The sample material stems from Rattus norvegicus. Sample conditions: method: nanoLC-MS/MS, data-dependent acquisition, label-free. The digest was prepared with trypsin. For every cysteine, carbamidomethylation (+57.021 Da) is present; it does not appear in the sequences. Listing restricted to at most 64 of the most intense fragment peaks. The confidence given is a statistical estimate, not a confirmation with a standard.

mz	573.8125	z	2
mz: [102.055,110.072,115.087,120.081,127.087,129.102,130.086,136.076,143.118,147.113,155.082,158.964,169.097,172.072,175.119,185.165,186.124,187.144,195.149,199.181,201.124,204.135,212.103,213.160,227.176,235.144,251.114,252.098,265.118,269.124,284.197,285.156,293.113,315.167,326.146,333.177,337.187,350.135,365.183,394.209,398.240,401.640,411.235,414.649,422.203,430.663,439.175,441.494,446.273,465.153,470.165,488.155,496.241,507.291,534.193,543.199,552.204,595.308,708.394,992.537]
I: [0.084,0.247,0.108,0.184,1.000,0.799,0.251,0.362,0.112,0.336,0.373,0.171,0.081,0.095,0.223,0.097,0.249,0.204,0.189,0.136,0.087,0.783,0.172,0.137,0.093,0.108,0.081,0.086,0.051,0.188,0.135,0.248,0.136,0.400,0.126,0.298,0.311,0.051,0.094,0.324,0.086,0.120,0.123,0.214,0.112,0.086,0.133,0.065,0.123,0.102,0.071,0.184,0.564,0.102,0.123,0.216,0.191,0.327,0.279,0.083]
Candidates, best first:
1. GPNGLLVYQ[+0.9840]GK 0.99
PTMs: deamidation on Q9
Chemical formula: C52H83N13O16
Theoretical neutral mass: 1145.6081 Da
Mass error: +2.1 ppm
Share of listed intensity explained: 65%
Bond coverage: 9 of 10
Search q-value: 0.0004
Taxon: Rattus norvegicus
Interpreted peaks: a2 127.087, y1-H2O 129.102, y1-NH3 130.086, imm Y 136.076, y1 147.113, b2 155.082, internal-NG 172.072, internal-LV-CO 185.165, y2-H2O 186.124, internal-LL-CO 199.181, y2 204.135, internal-PN 212.103, internal-LV 213.160, internal-LL 227.176, b3-H2O 251.114, b3-NH3 252.098, internal-YQ[+0.9840]-CO 265.118, b3 269.124, internal-GLL 284.197, internal-NGL 285.156, internal-YQ[+0.9840] 293.113, y3-H2O 315.167, b4 326.146, y3 333.177, internal-YQ[+0.9840]G 350.135, internal-NGLL 398.240, b5-NH3 422.203, y4 496.241, y5 595.308, y6 708.394, y9 992.537